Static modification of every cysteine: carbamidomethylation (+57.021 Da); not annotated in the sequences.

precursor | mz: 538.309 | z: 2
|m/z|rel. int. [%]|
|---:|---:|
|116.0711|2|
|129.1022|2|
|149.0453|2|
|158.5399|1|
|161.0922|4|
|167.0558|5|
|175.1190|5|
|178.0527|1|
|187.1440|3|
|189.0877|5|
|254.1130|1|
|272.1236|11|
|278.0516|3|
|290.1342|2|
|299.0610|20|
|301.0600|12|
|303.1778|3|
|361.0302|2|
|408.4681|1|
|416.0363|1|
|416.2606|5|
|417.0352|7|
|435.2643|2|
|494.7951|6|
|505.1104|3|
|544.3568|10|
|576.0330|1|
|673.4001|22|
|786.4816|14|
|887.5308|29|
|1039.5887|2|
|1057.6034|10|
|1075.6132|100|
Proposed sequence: STTIEKIQR
Chance of being right: 99%
Alternatives: none
PTMs: none
Monoisotopic mass: 1074.6033 Da
Bonds covered: 8 of 8
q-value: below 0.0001
Protein match: Glutaredoxin 4 (grxD, P0AC71)
Protein positions: 2-10
Species: Escherichia coli
Observed mass: 1074.603 Da
Stretches of unproven order: none
Peak assignments:
a2+ 161.0922
y1+ 175.1190
b2+ 189.0877
b3-H2O+ 272.1236
b3+ 290.1342
y2+ 303.1778
y3+ 416.2606
y7-H2O++ 435.2643
y8++ 494.7951
y4+ 544.3568
y5+ 673.4001
y6+ 786.4816
y7+ 887.5308
p+ 1075.6132

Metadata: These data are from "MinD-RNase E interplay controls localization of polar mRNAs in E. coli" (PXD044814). The sample under study is from Escherichia coli. Sample details: strain: chi1488 (minicell-producing); material: minicells (cell poles); extract: anti-GFP pull-down of MS2-GFP-bound RNA, on-bead tryptic digest. Digested with trypsin. Acquisition was done on Q Exactive Plus. Multiply charged fragments may be listed at their singly charged m/z, since the data were charge-deconvoluted.